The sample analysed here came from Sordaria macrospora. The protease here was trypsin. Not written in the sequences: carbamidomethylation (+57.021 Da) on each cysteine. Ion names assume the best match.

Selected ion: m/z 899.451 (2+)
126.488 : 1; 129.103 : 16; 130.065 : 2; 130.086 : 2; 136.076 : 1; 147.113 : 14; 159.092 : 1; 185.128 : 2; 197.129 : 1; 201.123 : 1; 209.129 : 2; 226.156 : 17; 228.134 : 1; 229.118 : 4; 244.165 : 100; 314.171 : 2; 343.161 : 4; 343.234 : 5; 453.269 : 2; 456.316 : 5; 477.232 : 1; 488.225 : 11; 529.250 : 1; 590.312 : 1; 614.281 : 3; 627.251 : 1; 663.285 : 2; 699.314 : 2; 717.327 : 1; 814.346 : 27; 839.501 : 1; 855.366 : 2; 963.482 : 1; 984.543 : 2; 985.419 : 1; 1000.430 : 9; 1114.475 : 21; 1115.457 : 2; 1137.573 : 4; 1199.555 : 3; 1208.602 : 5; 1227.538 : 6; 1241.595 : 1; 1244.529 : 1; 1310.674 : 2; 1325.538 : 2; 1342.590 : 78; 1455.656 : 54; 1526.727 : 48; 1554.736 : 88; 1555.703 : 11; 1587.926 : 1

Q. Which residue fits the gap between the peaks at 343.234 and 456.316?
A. The spacing of 113.082 matches leucine or isoleucine (L/I), whose residue mass is 113.084.

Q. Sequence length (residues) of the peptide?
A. Number of residues: 15.

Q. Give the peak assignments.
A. y1-H2O 129.103 | y1-NH3 130.086 | imm Y 136.076 | y1 147.113 | imm W 159.092 | internal-VP 197.129 | internal-ID-CO 201.123 | y2-H2O 226.156 | internal-NI 228.134 | internal-ID 229.118 | y2 244.165 | internal-NID 343.161 | y3 343.234 | y4 456.316 | b4 488.225 | b10++ 614.281 | internal-PNDWN 627.251 | b11-NH3++ 663.285 | b6 699.314 | b7 814.346 | y8 984.543 | b8 1000.430 | b9 1114.475 | a10 1199.555 | b10 1227.538 | y11 1310.674 | b11-NH3 1325.538 | b11 1342.590 | b12 1455.656 | a13 1526.727 | b13 1554.736

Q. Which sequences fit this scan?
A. [Gln->pyro-Glu]-QYGRPNDWNIDLVPK (99%)

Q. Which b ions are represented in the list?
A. b4, b6, b7, b8, b9, b10, b11, b12 and b13.

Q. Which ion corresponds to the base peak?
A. m/z 244.165 is assigned as y2, that is, the last 2 residues (PK), charge 1+.

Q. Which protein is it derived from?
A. Rab GDP dissociation inhibitor (SMACR_01701, A0A8S9A132), residues 71 to 85.